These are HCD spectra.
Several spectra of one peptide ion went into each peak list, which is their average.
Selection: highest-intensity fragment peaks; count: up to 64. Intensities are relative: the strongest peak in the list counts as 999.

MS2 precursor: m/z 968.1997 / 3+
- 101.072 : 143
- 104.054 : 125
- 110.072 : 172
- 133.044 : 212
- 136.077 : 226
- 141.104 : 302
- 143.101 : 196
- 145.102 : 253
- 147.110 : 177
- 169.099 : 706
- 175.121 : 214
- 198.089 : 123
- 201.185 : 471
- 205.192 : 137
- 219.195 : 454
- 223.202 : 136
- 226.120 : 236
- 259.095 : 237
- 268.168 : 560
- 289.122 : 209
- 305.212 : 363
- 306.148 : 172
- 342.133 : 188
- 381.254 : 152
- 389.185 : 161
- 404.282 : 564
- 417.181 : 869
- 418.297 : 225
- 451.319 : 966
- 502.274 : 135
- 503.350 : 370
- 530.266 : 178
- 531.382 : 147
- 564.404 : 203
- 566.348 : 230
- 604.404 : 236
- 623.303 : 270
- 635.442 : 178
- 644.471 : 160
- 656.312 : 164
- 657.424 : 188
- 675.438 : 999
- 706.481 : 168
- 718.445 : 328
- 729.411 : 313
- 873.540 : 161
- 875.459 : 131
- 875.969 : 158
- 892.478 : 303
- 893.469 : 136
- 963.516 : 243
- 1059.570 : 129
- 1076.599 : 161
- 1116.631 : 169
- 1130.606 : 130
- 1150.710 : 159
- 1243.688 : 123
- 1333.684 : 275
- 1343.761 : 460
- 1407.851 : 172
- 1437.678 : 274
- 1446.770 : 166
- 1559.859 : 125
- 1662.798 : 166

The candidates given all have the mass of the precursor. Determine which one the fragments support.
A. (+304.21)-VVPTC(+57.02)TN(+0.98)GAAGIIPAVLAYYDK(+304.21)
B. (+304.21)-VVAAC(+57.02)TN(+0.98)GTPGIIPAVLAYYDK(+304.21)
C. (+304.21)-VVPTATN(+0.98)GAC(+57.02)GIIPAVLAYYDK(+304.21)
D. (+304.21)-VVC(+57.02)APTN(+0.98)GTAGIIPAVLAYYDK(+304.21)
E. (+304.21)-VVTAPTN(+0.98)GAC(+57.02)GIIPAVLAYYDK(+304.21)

Best fit: E

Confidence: almost certain, 99%
Marked peaks:
451.319  y1
566.348  y2
729.411  y3
892.478  y4
963.516  y5
1076.599  y6
1343.761  y9
404.282  b1
503.350  b2
604.404  b3
675.438  b4
873.540  b6
1116.631  b9
1333.684  b11
1446.770  b12
1559.859  b13
875.459  y4-NH3
1059.570  y6-NH3
657.424  b4-H2O
268.168  int(PAV)
381.254  int(GIIP)
133.044  Imm-C(cam)
136.077  Imm-Y
305.212  tag ion
893.469  y4 M+1